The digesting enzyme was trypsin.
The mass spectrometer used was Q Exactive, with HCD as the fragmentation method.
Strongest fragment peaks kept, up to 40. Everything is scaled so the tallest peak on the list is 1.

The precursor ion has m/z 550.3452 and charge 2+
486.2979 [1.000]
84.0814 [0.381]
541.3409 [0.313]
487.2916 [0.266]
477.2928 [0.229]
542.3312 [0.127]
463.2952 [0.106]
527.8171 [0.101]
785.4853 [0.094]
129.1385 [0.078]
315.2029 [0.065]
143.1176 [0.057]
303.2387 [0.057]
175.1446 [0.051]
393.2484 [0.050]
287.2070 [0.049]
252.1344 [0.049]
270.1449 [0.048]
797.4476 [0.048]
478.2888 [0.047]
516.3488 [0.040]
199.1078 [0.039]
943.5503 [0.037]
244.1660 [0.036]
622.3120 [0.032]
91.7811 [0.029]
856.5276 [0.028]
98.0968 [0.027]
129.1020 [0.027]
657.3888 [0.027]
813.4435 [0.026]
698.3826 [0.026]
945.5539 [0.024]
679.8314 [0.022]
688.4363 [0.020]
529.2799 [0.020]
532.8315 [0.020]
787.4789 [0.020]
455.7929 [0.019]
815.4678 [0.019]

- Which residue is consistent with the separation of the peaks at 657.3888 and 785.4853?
  A gap of 128.0965 fits lysine (K), residue mass 128.0950.

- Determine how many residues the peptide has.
  It contains 10 residues.

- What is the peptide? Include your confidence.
  - KSVKLSVNPK	95%

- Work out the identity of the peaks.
  - 244.1660: y2
- 657.3888: y6
- 785.4853: y7
- 393.2484: y7++
- 486.2979: y9++
- 315.2029: b3
- 856.5276: b8
- 477.2928: b9++
- 129.1020: y1-H2O
- 199.1078: b2-NH3
- 287.2070: a3
- 541.3409: precursor-H2O++
- 84.0814: imm. K-NH3